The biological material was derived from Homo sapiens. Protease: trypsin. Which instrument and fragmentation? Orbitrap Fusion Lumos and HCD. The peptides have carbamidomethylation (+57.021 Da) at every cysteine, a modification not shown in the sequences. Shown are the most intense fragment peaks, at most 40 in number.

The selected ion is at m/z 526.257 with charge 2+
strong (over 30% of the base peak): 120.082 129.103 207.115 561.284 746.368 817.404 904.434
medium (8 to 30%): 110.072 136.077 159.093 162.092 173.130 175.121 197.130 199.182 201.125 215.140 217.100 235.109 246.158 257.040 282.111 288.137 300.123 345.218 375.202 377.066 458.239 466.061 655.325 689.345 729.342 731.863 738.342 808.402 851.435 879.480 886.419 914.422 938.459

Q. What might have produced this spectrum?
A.
- FSAGQWEAR - almost certain

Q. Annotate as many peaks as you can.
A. 120.082 immonium F, 817.404 y7, 904.434 y8, 746.368 y6, 561.284 y4, 207.115 a2, 175.121 y1, 217.100 b2-H2O, 246.158 y2, 235.109 b2, 689.345 y5, 375.202 y3, 159.093 immonium W, 886.419 y8-H2O, 729.342 y6-NH3, 288.137 b3-H2O

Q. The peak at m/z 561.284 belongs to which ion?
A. For m/z 561.284, the assignment is y4: the last 4 residues (WEAR), charge 1+.

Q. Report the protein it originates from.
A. Ribosomal biogenesis protein LAS1L (LAS1L, Q9Y4W2), residues 440 to 448.

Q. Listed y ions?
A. y1, y2, y3, y4, y5, y6, y7 and y8.